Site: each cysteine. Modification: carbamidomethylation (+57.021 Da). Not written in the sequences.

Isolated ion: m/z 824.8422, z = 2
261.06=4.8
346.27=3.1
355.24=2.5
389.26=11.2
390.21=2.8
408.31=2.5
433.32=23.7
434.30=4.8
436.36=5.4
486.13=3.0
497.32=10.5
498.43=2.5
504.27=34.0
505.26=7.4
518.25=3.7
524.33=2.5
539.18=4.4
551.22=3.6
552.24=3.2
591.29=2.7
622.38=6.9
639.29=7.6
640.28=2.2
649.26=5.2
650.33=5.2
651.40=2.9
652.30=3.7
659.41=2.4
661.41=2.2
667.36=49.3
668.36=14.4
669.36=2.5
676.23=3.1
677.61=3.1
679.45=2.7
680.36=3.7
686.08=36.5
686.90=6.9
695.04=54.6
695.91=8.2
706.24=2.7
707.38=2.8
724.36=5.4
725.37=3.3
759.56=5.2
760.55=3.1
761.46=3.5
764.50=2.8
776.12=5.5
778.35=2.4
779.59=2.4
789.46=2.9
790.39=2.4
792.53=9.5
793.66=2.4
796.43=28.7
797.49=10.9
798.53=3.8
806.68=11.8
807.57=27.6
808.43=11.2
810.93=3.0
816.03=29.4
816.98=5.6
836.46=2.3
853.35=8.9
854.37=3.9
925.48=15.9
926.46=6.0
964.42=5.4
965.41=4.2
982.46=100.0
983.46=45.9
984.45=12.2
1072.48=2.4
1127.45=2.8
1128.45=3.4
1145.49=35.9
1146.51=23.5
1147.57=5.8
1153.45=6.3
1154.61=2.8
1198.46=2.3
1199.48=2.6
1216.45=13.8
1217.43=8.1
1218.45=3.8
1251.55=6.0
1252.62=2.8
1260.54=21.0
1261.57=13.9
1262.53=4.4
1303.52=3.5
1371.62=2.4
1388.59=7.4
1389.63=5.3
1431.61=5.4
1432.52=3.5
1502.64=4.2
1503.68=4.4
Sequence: MEQDYGEEYASQAK - 99%
PTMs: none
Monoisotopic mass: 1647.6723 Da
Precursor error: -1.5 ppm
Share of listed intensity explained: 69%
Cleavages seen: 11 of 13
From protein: 28S ribosomal protein S30, mitochondrial (A0A8W8HMU7)
Measured neutral mass: 1647.670 Da
Stretches of unproven order: M1-E2, D4-Y5
Explained peaks: {"982.46": "y9", "695.04": "y12²⁺", "667.36": "y6", "983.46": "y9 isotope", "686.08": "y12-H2O²⁺", "1145.49": "y10 or b9", "504.27": "y5", "816.03": "precursor-H2O²⁺", "796.43": "y7", "433.32": "y4", "1260.54": "y11", "925.48": "y8", "668.36": "y6 isotope", "1261.57": "y11 isotope", "1216.45": "b10", "389.26": "b3", "797.49": "y7 isotope", "853.35": "b7", "1217.43": "b10 isotope", "639.29": "a5", "505.26": "y5 isotope", "1388.59": "y12", "926.46": "y8 isotope", "724.36": "b6", "1431.61": "b12", "1389.63": "y12 isotope", "649.26": "b5-H2O", "434.30": "y4 isotope", "261.06": "b2", "1503.68": "b13 isotope", "1502.64": "b13", "854.37": "b7 isotope", "1432.52": "b12 isotope", "1303.52": "b11", "725.37": "b6 isotope", "346.27": "y3", "486.13": "b4-H2O", "390.21": "b3 isotope", "706.24": "b6-H2O", "1199.48": "b10-NH3", "778.35": "y7-H2O", "1371.62": "y12-NH3", "1198.46": "b10-H2O"}

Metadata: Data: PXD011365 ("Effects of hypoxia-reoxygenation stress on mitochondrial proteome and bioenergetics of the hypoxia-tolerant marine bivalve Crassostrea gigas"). Taxonomy: Magallana gigas. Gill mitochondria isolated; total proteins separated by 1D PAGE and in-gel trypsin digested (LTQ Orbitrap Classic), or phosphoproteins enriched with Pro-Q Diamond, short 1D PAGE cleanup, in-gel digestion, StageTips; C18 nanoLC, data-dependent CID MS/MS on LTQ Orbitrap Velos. Sample details: material: gill mitochondria; extract: phosphoprotein-enriched mitochondrial proteins. Proteins were subjected to digestion with trypsin. Note that fragmentation was by CID. Fragment m/z values are accurate only to about 0.5.